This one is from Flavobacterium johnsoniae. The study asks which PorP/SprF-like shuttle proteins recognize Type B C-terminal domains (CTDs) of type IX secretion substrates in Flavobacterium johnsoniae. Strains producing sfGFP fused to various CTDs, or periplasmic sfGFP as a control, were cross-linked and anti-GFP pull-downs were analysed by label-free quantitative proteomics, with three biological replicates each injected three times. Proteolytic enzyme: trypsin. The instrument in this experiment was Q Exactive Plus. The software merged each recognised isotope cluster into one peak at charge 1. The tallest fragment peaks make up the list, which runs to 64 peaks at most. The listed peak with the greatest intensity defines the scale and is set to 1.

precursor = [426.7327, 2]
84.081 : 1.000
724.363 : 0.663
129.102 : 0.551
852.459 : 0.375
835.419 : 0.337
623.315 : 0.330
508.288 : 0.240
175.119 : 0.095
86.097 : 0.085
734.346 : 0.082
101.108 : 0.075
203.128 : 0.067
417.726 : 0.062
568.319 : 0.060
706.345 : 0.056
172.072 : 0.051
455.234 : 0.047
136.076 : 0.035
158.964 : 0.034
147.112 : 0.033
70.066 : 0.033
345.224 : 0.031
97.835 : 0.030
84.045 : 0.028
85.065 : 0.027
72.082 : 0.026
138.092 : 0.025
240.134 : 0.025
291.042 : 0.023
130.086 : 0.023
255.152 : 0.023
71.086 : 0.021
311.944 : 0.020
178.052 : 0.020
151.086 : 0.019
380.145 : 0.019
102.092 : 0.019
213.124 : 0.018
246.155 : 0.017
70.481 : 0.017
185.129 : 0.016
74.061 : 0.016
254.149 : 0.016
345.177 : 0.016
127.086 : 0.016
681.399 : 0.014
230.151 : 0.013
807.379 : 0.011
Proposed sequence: KTDYVAR - 0.99
Molecular formula: C37H61N11O12; Calculated mass: 851.4501 Da; Mass error: +0.9 ppm; Explained intensity: 62%; Bond coverage: 6 of 6; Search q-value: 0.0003; Order not fixed by the main ion series: none
What each peak is: immonium V = 72.082, immonium T = 74.061, immonium K-NH3 = 84.081, a1 = 101.108, immonium Y = 136.076, y1 = 175.119, b2-NH3 = 213.124, b2 = 230.151, y2 = 246.155, b3 = 345.177, y3 = 345.224, int. TDY = 380.145, precursor-H2O++ = 417.726, y4 = 508.288, y5 = 623.315, y6 = 724.363, precursor = 852.459